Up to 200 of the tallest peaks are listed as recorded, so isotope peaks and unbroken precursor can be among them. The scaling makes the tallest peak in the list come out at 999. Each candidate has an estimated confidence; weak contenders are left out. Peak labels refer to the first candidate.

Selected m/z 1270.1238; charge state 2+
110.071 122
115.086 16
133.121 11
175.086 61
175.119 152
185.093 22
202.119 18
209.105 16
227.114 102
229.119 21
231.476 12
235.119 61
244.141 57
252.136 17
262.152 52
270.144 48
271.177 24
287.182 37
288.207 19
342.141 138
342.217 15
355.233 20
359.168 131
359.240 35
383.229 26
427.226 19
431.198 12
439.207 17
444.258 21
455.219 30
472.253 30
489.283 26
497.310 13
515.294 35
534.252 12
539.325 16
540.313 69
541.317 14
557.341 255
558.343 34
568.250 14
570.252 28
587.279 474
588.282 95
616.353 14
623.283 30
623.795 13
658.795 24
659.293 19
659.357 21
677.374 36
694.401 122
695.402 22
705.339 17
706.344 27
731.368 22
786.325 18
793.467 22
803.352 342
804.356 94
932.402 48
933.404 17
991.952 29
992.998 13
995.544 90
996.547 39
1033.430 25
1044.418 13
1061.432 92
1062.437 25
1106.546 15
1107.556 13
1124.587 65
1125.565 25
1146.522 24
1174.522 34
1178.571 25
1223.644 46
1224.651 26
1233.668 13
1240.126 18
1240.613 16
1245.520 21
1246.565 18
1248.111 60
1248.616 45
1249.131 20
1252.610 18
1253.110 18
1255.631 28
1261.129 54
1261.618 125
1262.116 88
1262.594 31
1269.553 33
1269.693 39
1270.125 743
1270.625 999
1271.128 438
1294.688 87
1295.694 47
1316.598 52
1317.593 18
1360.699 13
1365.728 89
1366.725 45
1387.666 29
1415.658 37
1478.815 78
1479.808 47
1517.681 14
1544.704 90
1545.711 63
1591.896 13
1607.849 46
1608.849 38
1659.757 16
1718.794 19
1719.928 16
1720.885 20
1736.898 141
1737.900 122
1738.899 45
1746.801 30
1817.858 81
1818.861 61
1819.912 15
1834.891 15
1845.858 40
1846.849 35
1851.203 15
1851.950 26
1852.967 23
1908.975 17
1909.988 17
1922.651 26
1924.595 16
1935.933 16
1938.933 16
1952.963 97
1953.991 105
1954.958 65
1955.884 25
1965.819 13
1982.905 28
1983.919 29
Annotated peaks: 175.119 y1+ +R, 288.207 y2+ +I, 359.240 y3+ +A, 557.341 y5+ +PT, 694.401 y6+ +H, 793.467 y7+ +V, 995.544 y8+ +W[+15.9949], 1124.587 y9+ +E, 1223.644 y10+ +V, 1294.688 y11+ +A, 1365.728 y12+ +A, 1478.815 y13+ +L, 1607.849 y14+ +E, 1736.898 y15+ +E, 1952.963 y17+ +TD, 244.141 b2+ +SR, 359.168 b3+ +D, 472.253 b4+ +I, 587.279 b5+ +D, 803.352 b7+ +TD, 932.402 b8+ +E, 1061.432 b9+ +E, 1174.522 b10+ +L, 623.283 b11++ +A, 1316.598 b12+ +A, 658.795 b12++, 1415.658 b13+ +V, 1544.704 b14+ +E, 1746.801 b15+ +W[+15.9949], 1845.858 b16+ +V, 1982.905 b17+ +H, 991.952 b17++, 271.177 y2-NH3+, 342.217 y3-NH3+, 539.325 y5-H2O+, 540.313 y5-NH3+, 677.374 y6-NH3+, 1834.891 y16-NH3+, 1935.933 y17-NH3+, 227.114 b2-NH3+, 342.141 b3-NH3+, 455.219 b4-NH3+, 570.252 b5-NH3+, 786.325 b7-NH3+, 1044.418 b9-NH3+, 444.258 a4+, 1146.522 a10+, 1387.666 a13+, 1718.794 a15+, 1817.858 a16+, 1261.129 precursor-H2O++, 1261.618 precursor-NH3++, 1270.125 precursor++, 229.119 internal-DI, 235.119 internal-HP, 252.136 internal-PTA-H2O, 270.144 internal-PTA, 355.233 internal-LAAV, 383.229 internal-PTAI, 439.207 internal-W[+15.9949]VH, 568.250 internal-EW[+15.9949]VH, 110.071 H immonium, 541.317 y5-NH3+ isotope, 558.343 y5+ isotope, 588.282 b5+ isotope, 659.293 b12++ isotope, 695.402 y6+ isotope, 804.356 b7+ isotope, 933.404 b8+ isotope, 996.547 y8+ isotope, 1062.437 b9+ isotope, 1224.651 y10+ isotope, 1262.116 precursor-NH3++ isotope, 1270.625 precursor++ isotope, 1271.128 precursor++ 2nd isotope, 1295.694 y11+ isotope, 1317.593 b12+ isotope, 1366.725 y12+ isotope, 1479.808 y13+ isotope, 1545.711 b14+ isotope, 1608.849 y14+ isotope, 1737.900 y15+ isotope, 1738.899 y15+ 2nd isotope, 1818.861 a16+ isotope, 1846.849 b16+ isotope, 1983.919 b17+ isotope
Shortlist:
- SRDIDTDEELAAVEW[+15.9949]VHPTAIR 90%
Molecular formula: C109H171N31O39
Mass error: -0.8 ppm
Explained intensity: 84%
Backbone bonds with an ion: 18 of 21
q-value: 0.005
Protein match: NUDIX domain-containing protein (JK351_12485, A0A8T5C3S2)
Position in protein: 93-114
Species: Haloferax volcanii
Neutral mass: 2538.233 Da
Order not fixed by the main ion series: S1-R2, T6-D7, P18-T19

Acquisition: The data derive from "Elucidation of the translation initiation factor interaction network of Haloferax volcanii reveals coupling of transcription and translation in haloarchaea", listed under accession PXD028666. Organism: Haloferax volcanii. Experimental condition: material: cytoplasmic extract, nickel affinity eluate; extract: His6-tag co-affinity isolation, tryptic digest. Proteolysis: trypsin. Acquisition: HCD on LTQ Orbitrap Velos.